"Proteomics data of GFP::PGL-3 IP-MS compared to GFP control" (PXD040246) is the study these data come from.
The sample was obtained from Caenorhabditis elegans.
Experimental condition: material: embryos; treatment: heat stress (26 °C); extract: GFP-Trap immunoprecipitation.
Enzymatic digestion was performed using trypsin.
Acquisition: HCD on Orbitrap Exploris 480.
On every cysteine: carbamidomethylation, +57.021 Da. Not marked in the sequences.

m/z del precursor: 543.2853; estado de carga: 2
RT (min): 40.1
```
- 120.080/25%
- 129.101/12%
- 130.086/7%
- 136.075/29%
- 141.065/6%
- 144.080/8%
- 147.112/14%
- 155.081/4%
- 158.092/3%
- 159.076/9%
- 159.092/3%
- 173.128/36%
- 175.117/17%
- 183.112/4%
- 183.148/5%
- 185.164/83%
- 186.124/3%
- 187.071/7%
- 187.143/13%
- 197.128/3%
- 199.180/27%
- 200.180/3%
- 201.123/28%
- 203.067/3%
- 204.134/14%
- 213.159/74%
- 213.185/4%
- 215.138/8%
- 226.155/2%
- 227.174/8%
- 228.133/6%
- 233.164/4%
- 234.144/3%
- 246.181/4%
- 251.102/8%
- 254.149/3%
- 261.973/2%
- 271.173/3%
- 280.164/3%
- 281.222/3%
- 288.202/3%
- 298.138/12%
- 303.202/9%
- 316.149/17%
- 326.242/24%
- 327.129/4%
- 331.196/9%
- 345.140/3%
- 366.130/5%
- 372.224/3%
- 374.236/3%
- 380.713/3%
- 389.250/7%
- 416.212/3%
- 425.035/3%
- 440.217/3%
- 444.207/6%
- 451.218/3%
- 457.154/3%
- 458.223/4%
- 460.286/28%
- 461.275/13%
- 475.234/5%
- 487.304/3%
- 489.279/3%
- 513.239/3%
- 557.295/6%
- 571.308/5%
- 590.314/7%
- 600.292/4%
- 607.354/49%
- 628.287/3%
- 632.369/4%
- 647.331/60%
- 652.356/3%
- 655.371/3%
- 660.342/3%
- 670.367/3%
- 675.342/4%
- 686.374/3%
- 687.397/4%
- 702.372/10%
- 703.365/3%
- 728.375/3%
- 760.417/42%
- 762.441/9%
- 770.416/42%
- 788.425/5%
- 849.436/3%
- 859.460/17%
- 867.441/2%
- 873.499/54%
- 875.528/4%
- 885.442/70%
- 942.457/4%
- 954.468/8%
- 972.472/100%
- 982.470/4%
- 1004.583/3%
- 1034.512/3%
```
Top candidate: ISDYFATIR (99%)
Mods: none
Calculated monoisotopic mass: 1084.5553 Da
Precursor mass error: +0.7 ppm
Share of listed intensity explained: 40%
Backbone bonds with an ion: 8 of 8
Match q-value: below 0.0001
Precursor neutral mass: 1084.556 Da
Fragment assignments:
972.472  y(8)
885.442  y(7)
607.354  y(5)
770.416  y(6)
173.128  a(2)
136.075  immonium Y
460.286  y(4)
201.123  b(2)
120.080  immonium F
175.117  y(1)
316.149  b(3)
298.138  b(3)-H2O
954.468  y(8)-H2O
389.250  y(3)
366.130  internal SDY
183.112  b(2)-H2O
288.202  y(2)
158.092  y(1)-NH3
271.173  y(2)-NH3
372.224  y(3)-NH3
867.441  y(7)-H2O